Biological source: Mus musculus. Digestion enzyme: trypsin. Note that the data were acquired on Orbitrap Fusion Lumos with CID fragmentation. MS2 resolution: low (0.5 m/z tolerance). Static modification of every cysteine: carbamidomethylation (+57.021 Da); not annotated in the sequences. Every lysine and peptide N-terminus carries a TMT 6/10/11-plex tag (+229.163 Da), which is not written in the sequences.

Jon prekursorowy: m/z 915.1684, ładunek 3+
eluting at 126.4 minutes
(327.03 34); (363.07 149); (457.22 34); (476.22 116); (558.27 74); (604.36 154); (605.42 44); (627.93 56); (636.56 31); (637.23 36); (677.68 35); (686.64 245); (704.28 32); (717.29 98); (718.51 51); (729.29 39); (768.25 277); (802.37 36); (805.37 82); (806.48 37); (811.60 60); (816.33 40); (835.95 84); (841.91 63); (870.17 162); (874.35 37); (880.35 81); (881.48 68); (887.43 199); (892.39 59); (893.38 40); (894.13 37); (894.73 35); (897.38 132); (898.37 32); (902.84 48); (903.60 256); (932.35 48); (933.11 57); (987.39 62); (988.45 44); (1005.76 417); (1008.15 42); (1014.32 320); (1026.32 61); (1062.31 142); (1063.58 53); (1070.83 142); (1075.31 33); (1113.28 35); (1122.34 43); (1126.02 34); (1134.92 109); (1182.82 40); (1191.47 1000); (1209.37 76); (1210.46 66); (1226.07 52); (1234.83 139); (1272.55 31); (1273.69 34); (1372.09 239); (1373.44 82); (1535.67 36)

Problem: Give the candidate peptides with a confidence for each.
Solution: VLFDTSIGPLVYSNQYLQISTR
Estimated confidence: almost certain
Other candidates: none in contention

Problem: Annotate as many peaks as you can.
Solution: {"y3": 363.07, "y4": 476.22, "y5": 604.36, "y11²⁺ or b11²⁺": 686.64, "b4": 704.28, "y6": 717.29, "b12²⁺": 768.25, "b13-H2O²⁺": 802.37, "b5": 805.37, "b5+i": 806.48, "b13²⁺": 811.60, "y15²⁺": 870.17, "b6-H2O": 874.35, "y7": 880.35, "b6": 892.39, "b6+i": 893.38, "b15²⁺": 932.35, "b7-H2O": 987.39, "b7-H2O+i": 988.45, "b7": 1005.76, "b16²⁺": 1014.32, "b8": 1062.31, "b17²⁺": 1070.83, "y9": 1122.34, "b18²⁺": 1134.92, "b19²⁺": 1191.47, "y10": 1209.37, "y10+i": 1210.46, "b20²⁺": 1234.83, "b10": 1272.55}

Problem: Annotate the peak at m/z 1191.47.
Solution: m/z 1191.47 is identified as b19²⁺, representing the first 19 residues (VLFDTSIGPLVYSNQYLQI), charge 2+.